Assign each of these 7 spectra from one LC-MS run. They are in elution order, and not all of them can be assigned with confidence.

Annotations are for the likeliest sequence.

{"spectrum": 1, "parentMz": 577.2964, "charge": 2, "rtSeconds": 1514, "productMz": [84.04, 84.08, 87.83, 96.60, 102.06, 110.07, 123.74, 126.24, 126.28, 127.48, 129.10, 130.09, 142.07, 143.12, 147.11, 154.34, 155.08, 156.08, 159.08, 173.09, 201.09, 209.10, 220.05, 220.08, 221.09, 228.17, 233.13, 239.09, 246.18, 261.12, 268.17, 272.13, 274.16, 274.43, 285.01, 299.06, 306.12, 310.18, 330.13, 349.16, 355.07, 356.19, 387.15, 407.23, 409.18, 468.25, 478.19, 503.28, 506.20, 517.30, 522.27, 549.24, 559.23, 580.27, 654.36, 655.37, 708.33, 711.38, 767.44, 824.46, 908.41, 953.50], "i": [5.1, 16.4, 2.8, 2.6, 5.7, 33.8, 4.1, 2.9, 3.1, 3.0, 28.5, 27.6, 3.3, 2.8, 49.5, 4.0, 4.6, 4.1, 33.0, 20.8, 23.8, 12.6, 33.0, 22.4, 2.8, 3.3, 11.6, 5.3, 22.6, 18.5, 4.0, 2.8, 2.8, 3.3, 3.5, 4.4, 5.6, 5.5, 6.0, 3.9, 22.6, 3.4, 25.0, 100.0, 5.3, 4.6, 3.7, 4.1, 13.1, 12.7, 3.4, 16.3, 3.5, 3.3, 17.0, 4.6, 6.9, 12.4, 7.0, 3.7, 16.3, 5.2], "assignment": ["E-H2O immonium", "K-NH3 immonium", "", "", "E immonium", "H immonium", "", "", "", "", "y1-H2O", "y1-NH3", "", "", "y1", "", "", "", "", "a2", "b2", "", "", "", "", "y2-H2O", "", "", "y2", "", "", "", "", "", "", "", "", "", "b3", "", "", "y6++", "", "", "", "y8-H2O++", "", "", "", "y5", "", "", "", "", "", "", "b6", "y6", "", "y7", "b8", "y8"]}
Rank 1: AEELH(cam)AAEVK (70%)

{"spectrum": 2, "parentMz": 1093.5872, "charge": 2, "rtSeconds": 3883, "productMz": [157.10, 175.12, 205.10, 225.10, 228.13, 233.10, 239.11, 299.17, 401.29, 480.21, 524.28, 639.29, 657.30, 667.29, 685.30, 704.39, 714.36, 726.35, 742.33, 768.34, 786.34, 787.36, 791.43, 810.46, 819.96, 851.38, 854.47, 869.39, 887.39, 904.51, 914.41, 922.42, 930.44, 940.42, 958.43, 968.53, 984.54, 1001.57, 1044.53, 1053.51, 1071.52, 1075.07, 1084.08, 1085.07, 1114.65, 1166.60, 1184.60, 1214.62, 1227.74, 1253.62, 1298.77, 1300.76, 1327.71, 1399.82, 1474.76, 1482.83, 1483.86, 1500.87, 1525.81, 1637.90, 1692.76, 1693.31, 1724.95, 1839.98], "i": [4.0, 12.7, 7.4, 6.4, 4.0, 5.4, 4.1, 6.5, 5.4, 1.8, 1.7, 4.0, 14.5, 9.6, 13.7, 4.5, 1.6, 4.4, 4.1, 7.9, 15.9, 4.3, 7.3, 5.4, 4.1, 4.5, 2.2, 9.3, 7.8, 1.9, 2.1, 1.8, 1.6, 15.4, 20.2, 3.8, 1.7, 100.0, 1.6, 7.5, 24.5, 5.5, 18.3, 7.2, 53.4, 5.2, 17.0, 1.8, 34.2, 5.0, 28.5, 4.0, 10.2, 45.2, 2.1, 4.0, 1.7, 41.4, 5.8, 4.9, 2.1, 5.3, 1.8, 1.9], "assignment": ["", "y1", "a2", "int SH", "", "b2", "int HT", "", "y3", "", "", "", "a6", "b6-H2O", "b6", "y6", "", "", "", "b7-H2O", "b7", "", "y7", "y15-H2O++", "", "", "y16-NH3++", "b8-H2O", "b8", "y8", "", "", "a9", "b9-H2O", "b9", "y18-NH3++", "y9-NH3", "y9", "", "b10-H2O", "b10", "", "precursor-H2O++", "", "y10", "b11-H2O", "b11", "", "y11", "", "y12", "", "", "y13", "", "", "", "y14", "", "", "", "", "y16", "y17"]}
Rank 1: TMLDSHTTAILPLSSSELIR via the M+1 peak (99%)
Molecular formula: C94H161N25O32S | Bond coverage: 14 of 19 | Source protein: GH08048p (Dmel\CG1774, Q9V9W4) | Position in protein: 102-121 | Residues whose order the peaks leave open: T1-M2, S5-H6, S15-E17

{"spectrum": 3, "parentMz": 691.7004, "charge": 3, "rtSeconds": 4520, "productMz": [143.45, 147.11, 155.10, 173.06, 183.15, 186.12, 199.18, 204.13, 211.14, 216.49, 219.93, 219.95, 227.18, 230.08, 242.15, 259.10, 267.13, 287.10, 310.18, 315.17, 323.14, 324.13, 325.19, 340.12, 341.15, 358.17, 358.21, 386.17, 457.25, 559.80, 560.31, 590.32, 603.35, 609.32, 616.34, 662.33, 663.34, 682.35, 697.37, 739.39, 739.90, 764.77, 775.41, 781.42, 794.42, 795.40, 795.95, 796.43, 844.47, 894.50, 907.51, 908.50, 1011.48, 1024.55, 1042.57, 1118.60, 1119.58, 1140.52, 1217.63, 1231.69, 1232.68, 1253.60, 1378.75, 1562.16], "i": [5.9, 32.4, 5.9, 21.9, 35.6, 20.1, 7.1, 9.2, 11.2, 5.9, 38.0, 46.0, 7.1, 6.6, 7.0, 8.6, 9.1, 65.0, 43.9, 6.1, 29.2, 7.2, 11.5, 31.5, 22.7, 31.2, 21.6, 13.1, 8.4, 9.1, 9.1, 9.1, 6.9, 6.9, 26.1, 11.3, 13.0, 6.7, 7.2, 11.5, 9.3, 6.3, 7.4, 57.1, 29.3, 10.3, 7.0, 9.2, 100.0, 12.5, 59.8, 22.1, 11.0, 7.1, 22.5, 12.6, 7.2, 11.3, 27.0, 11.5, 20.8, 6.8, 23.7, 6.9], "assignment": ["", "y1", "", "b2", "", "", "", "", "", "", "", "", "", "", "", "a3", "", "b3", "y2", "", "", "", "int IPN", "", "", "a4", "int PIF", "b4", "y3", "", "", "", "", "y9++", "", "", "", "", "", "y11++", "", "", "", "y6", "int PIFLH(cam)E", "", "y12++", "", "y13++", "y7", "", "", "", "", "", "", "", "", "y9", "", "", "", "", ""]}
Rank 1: GDNVPIFLH(cam)EIPNLFYK (50%); or GDNVPIFLHE(cam)IPNLFYK (20%)
Too few site-determining ions to place the modification firmly.

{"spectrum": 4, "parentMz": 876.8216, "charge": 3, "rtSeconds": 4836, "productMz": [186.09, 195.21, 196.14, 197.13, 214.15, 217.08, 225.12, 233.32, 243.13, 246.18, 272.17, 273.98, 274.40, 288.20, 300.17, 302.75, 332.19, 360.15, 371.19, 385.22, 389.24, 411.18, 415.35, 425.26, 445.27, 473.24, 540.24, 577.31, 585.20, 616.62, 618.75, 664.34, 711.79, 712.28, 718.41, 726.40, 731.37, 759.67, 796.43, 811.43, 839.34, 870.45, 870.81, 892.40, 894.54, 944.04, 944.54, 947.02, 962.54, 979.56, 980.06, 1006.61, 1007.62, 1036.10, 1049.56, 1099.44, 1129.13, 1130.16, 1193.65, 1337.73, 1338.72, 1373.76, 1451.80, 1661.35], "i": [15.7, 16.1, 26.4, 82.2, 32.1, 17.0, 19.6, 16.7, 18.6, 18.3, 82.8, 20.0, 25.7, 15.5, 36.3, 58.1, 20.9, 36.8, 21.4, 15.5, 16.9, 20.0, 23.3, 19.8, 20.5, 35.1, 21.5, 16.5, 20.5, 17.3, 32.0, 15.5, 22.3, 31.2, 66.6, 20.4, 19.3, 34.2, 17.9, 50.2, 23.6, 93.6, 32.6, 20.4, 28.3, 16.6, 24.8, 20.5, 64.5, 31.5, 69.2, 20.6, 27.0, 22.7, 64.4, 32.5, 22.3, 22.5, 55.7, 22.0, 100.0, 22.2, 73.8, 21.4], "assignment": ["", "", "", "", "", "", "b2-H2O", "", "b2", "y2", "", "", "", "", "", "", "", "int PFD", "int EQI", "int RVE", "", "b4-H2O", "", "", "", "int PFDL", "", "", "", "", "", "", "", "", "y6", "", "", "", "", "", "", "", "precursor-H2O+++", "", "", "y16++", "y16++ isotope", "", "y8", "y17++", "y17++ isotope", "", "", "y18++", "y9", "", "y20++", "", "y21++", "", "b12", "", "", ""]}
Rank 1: Q(deam)LEGEIAIVRVEQISPFPFDLVK (65%); or QLEGEIAIVRVEQISPFPFDLVK via the M+1 peak (20%)
Either deamidation, or the instrument picked a heavier isotope.
Source protein: 2-oxoglutarate dehydrogenase, mitochondrial (Ogdh1, A8JNU6) | Position in protein: 912-934

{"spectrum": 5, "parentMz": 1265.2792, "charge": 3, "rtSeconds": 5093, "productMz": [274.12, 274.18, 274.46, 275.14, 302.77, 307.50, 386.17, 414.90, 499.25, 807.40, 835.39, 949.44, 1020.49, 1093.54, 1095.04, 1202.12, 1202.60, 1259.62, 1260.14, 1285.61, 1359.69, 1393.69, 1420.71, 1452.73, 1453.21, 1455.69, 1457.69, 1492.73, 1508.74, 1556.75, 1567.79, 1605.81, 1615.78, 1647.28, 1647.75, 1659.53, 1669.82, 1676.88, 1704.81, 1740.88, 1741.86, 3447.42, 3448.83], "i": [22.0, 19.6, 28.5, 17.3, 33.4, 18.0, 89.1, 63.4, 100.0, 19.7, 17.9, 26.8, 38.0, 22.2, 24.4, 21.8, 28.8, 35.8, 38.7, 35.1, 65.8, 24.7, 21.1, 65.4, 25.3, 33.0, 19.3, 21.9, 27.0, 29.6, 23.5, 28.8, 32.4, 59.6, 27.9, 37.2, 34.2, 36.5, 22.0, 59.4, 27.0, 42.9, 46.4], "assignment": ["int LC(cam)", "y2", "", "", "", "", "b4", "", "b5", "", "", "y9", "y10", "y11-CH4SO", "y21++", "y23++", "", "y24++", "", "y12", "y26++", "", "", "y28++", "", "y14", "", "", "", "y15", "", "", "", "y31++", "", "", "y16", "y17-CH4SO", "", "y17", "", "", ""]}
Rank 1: DAAQLC(cam)TQGESLDTLGMFIALTGLQHAGQAM(ox)NTGVR via the M+2 peak (90%)
Molecular formula: C158H259N47O55S3 | Bond coverage: 15 of 35 | Source protein: Complex I assembly factor Egm, mitochondrial (Egm, Q5U117) | Position in protein: 438-473 | Residues whose order the peaks leave open: D1-Q4, C6-Q8, G9-E10, S11-L12, T14-L15, G16-I19, G23-L24, Q25-H26, G28-G34, V35-R36

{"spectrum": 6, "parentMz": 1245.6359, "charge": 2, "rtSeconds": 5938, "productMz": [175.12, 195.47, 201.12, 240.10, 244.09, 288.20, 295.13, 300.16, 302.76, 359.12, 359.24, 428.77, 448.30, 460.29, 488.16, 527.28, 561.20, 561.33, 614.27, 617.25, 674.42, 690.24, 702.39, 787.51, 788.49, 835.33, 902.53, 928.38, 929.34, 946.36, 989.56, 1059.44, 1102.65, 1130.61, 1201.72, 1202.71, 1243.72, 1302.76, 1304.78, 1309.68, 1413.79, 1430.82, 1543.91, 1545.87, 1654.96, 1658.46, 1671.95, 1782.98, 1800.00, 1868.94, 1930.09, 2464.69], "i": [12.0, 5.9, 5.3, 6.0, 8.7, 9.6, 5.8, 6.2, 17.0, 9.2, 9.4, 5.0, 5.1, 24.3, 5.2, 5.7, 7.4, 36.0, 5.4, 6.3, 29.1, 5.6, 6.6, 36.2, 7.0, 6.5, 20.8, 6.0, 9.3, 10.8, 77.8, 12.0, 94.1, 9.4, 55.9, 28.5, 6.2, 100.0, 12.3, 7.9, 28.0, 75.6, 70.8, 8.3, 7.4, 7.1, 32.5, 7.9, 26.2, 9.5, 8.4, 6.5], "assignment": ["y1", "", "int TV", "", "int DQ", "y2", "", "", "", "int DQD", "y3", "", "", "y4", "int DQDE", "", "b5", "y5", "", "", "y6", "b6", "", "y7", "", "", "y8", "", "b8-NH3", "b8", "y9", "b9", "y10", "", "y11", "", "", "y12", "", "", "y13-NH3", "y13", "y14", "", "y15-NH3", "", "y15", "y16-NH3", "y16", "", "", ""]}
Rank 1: AMDQDEQQLQTVISDILTTALR via the M+1 peak (99%)
Molecular formula: C104H177N29O39S | Bond coverage: 17 of 21 | Residues whose order the peaks leave open: A1-D5

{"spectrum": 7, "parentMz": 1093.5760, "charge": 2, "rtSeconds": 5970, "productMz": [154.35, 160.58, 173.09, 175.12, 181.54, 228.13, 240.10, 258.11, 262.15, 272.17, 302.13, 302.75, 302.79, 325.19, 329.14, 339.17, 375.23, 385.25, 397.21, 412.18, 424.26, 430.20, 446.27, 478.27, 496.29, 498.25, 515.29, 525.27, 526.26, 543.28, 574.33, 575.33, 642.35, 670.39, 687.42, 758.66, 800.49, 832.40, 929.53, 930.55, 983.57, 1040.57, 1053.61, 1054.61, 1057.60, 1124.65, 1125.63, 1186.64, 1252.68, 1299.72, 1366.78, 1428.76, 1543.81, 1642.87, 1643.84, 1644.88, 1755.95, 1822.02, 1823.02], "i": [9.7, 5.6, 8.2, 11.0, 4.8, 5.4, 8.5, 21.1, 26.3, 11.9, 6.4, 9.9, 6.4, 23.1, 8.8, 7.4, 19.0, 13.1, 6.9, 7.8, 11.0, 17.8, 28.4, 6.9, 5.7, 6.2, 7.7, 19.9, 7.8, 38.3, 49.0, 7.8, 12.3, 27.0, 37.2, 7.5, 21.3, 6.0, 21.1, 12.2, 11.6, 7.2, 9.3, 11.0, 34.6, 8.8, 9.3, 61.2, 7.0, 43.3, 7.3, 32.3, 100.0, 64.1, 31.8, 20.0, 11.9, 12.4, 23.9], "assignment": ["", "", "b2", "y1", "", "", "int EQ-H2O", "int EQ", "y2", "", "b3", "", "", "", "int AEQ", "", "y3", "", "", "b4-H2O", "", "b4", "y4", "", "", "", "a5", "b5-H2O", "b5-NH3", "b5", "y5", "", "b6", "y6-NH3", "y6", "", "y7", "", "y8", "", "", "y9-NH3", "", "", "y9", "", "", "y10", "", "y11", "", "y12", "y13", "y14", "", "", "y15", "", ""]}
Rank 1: TAEQLVDEIEQELIQALSR via the M+1 peak (99%)
Molecular formula: C93H157N25O35 | Bond coverage: 17 of 18 | Residues whose order the peaks leave open: T1-A2

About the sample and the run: The biological source of the sample is Drosophila melanogaster. The sample: material: flight muscle. The digesting enzyme was trypsin. Fragmentation: HCD; instrument: Q Exactive HF.